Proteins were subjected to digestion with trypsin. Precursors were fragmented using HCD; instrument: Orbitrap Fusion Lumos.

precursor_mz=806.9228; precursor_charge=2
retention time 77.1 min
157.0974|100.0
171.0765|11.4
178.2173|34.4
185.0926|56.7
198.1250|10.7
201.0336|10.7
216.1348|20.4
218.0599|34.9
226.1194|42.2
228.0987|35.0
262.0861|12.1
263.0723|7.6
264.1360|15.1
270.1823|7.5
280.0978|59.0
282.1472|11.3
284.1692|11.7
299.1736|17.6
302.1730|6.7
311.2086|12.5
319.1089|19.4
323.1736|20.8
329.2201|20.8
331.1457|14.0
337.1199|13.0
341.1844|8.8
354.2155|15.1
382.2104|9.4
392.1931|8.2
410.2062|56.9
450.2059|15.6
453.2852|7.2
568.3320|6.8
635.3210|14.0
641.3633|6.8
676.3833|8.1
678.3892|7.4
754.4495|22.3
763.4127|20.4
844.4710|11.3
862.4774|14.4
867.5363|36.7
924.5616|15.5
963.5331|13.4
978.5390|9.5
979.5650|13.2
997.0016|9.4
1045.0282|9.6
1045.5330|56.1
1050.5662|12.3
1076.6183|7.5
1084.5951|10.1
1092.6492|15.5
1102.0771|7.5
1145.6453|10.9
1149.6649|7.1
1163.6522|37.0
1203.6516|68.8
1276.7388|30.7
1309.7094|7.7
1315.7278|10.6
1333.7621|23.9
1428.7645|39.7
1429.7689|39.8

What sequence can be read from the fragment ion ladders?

Precursor (2+) at m/z 806.9228: neutral mass 1611.831 Da.

Series: y; read from: C-terminus; start: water plus a proton (19.018):
y2 280.0978: +261.0800 = a gap that may be C(+57.02) + T, or M(+15.99) + N (this step gives no order)
y3 337.1199: +57.0221 = G
y4 450.2059: +113.0860 = L/I
y? 978.5390: +528.3331 = residues left unassigned
y? 1203.6516: +225.1126 = a gap that may be P + Q (this step gives no order)
y? 1428.7645: +225.1129 = a gap that may be P + Q (this step gives no order)
Spacing between the final y ion and MH+: 184.07 = a gap that may be P + S (this step gives no order)

Reading from the N-terminal end, the b series starts at a proton (1.007):
b2 185.0926: +184.0853 = a gap that may be P + S (this step gives no order)
b3 282.1472: +97.0546 = P
b4 410.2062: +128.0590 = Q
b6 635.3210: +225.1148 = a gap that may be P + Q (this step gives no order)
b7 763.4127: +128.0917 = K
b8 862.4774: +99.0647 = V
b9 963.5331: +101.0557 = T
b10 1050.5662: +87.0331 = S
b11 1163.6522: +113.0860 = L/I
b12 1276.7388: +113.0866 = L/I
b13 1333.7621: +57.0233 = G
Delta mass, final b ion to full peptide (MH+ minus water): 261.07 = a gap that may be C(+57.02) + T, or M(+15.99) + N (this step gives no order)

The steps fix [gap 184.0853]PQ[gap 225.1148]KVTSLLG[gap 261.0800], where a mass stands for residues that they leave open. Read L as L or I.

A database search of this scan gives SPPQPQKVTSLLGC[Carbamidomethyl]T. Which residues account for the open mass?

The gap of 184.0853 is SP, calculated 184.085.
The gap of 225.1148 is PQ, calculated 225.111.
The gap of 261.0800 is C[Carbamidomethyl]T, calculated 261.078.
The peptide's calculated mass is 1611.829 Da.

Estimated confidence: 99%
Peak identities: 280.0978 y2, 337.1199 y3, 450.2059 y4, 978.5390 y9, 1203.6516 y11, 1428.7645 y13, 185.0926 b2, 282.1472 b3, 410.2062 b4, 635.3210 b6, 763.4127 b7, 382.2104 b7++, 862.4774 b8, 963.5331 b9, 1050.5662 b10, 1163.6522 b11, 1276.7388 b12, 1333.7621 b13, 262.0861 y2-H2O, 319.1089 y3-H2O, 264.1360 b3-H2O, 392.1931 b4-H2O, 844.4710 b8-H2O, 1145.6453 b11-H2O, 157.0974 a2, 198.1250 int(PQ-CO), 218.0599 int(GC[Carbamidomethyl]), 226.1194 int(PQ), 302.1730 int(TSL), 311.2086 int(KVT-H2O), 323.1736 int(PPQ), 329.2201 int(KVT), 331.1457 int(LGC[Carbamidomethyl]), 354.2155 int(PQK), 453.2852 int(PQKV), 641.3633 int(PQKVTS), 676.3833 int(PPQPQK), 1429.7689 y13 iso1